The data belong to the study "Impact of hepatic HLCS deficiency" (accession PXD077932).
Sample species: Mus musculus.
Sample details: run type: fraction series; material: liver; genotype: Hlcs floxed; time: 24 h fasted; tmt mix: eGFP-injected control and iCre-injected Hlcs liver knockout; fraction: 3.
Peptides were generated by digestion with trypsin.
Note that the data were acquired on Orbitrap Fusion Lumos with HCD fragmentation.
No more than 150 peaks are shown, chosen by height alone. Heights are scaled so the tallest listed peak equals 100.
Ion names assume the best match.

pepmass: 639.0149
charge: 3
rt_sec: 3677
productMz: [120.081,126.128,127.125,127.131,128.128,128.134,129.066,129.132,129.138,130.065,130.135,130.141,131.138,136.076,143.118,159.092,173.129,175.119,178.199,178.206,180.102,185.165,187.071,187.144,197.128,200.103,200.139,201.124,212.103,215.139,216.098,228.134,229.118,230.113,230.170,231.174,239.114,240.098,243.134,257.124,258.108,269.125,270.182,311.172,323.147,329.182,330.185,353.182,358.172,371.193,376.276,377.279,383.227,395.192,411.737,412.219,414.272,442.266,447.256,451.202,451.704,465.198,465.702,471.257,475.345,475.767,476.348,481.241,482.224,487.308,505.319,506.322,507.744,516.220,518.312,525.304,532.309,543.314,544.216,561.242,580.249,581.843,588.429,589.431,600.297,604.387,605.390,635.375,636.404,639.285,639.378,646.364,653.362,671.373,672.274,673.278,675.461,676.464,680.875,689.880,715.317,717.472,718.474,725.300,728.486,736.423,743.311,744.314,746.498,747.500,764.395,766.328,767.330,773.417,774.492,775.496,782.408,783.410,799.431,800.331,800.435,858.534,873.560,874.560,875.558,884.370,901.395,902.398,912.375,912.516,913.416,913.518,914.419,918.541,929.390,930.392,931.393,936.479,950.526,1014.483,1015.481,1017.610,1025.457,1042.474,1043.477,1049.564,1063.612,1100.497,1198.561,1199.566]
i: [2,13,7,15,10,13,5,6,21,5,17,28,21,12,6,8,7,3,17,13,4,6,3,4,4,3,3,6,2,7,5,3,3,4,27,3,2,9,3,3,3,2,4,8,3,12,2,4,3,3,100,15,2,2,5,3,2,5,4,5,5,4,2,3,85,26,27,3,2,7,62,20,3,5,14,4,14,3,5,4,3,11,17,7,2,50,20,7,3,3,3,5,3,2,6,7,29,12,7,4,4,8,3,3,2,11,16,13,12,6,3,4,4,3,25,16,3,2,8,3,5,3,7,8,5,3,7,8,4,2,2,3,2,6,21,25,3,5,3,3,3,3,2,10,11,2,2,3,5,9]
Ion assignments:
376.28 → y1
505.32 → y2
604.39 → y3
717.47 → y4
774.49 → y5
873.56 → y6
544.22 → b5
672.27 → b6
743.31 → b7
929.39 → b8
465.20 → b8++
1042.47 → b9
1198.56 → b11
487.31 → y2-H2O
725.30 → b7-H2O
1025.46 → b9-NH3
516.22 → a5
715.32 → a7
901.40 → a8
1014.48 → a9
270.18 → internal-IVG
323.15 → internal-GHQ
136.08 → Imm-Y
159.09 → Imm-W
230.17 → whole tag
126.13 → reporter
127.13 → reporter
127.13 → reporter
128.13 → reporter
128.13 → reporter
129.13 → reporter
129.14 → reporter
130.14 → reporter
130.14 → reporter
131.14 → reporter
231.17 → whole tag iso1
377.28 → y1 iso1
465.70 → b8++ iso1
506.32 → y2 iso1
605.39 → y3 iso1
718.47 → y4 iso1
744.31 → b7 iso1
775.50 → y5 iso1
902.40 → a8 iso1
1015.48 → a9 iso1
1043.48 → b9 iso1
Potential peptides:
1. YGEGHQAWIVGIVEK(tmt) [confident]
Modified residues: a TMT 6/10/11-plex tag on K15 | Chemical formula: C86[13C]4H136N21[15N]O24 | Matched intensity: 50% | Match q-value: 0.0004 | Protein's organism: Mus musculus | Precursor neutral mass: 1914.023 Da | Order not shown by the fragments: Y1-H5